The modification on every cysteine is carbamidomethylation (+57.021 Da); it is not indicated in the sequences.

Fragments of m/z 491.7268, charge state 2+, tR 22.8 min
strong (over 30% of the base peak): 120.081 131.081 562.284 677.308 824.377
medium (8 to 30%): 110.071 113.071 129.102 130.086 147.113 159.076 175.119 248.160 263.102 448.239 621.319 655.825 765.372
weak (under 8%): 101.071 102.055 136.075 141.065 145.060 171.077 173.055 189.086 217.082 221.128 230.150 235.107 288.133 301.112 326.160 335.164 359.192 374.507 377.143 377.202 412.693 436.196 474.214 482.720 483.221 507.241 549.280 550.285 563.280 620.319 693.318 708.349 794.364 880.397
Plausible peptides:
  GTFDNAETK: confident, 99%
Modifications: none
Chemical formula: C41H63N11O17
Mass error: -1.3 ppm
Cleavages seen: 7 of 8
Organism: Mus musculus
Ion assignments: immonium E 102.055, immonium F 120.081, y(1)-H2O 129.102, y(1)-NH3 130.086, a(2) 131.081, b(2)-H2O 141.065, y(1) 147.113, b(2) 159.076, y(2)-H2O 230.150, int. FD-CO 235.107, y(2) 248.160, int. FD 263.102, b(3)-H2O 288.133, int. DNA 301.112, y(3)-H2O 359.192, int. FDN 377.143, y(3) 377.202, y(7)++ 412.693, y(4) 448.239, parent-H2O++ 482.720, parent-H2O++ 13C 483.221, y(5) 562.284, y(6) 677.308, y(7) 824.377

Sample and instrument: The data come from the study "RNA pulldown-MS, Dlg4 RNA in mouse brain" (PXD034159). Species sampled: Mus musculus. Sample details: material: brain lysate; extract: RNA pulldown eluate (biotin elution). The digestion used trypsin. Spectra were acquired on Q Exactive HF.